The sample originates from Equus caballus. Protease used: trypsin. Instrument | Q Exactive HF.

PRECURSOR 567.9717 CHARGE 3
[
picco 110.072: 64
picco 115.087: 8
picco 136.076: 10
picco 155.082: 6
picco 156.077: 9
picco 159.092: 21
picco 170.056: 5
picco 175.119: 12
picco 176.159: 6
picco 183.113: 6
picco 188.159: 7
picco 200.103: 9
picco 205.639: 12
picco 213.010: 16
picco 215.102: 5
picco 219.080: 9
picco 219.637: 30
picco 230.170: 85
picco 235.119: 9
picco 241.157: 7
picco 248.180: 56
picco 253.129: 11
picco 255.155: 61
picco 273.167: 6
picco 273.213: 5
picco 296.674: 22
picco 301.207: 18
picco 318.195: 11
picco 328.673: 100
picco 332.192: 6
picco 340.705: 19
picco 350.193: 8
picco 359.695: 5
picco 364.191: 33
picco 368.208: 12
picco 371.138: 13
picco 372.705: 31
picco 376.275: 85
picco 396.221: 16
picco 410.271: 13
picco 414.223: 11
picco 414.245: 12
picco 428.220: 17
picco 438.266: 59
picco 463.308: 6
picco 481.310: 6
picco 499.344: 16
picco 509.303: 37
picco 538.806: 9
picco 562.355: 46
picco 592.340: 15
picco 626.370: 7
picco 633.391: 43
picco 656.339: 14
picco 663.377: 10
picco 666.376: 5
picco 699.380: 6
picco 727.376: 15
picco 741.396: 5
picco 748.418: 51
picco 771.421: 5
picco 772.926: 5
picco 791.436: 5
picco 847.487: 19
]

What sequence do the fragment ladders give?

The uncharged mass of the precursor at m/z 567.9717 (3+) is 1700.893 Da.

y ions read from the C-terminal end; the starting point is water plus a proton (19.018):
y1 376.275: +357.257 = K(+229.16)
y2 562.355: +186.080 = W
y3 633.391: +71.036 = A
y4 748.418: +115.027 = D
y5 847.487: +99.069 = V
Subtracting the last y ion from MH+: 854.41 = a stretch that the mass alone does not identify

The b series goes from the N-terminus, and its starting value is a proton (1.007):
b1 301.207: +300.200 = A with the terminal +229.16
b2 438.266: +137.059 = H
b3 509.303: +71.037 = A
b4 656.339: +147.036 = M(+15.99)
b5 727.376: +71.037 = A

Between the cleavages of b 727.376 and y 847.487, by the precursor mass: 128.04 = Q

The match is the peptide (tmt)-AHAM(ox)AQVDAWK(tmt). Its calculated mass is 1700.907 Da.

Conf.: 0.99
Fragment assignments: 376.275 [y1 +K(tmt)], 562.355 [y2 +W], 633.391 [y3 +A], 748.418 [y4 +D], 847.487 [y5 +V], 301.207 [b1 +(tmt)-A], 438.266 [b2 +H], 219.637 [b2++], 509.303 [b3 +A], 255.155 [b3++], 656.339 [b4 +M(ox)], 328.673 [b4++], 727.376 [b5 +A], 364.191 [b5++], 428.220 [b6++ +Q], 273.167 [y2-NH3++], 592.340 [b4-CH4SO], 663.377 [b5-CH4SO], 791.436 [b6-CH4SO], 273.213 [a1], 410.271 [a2], 481.310 [a3], 699.380 [a5], 200.103 [int. AQ], 215.102 [int. VD], 219.080 [int. AM(ox)], 110.072 [imm(H)], 159.092 [imm(W)], 230.170 [whole tag]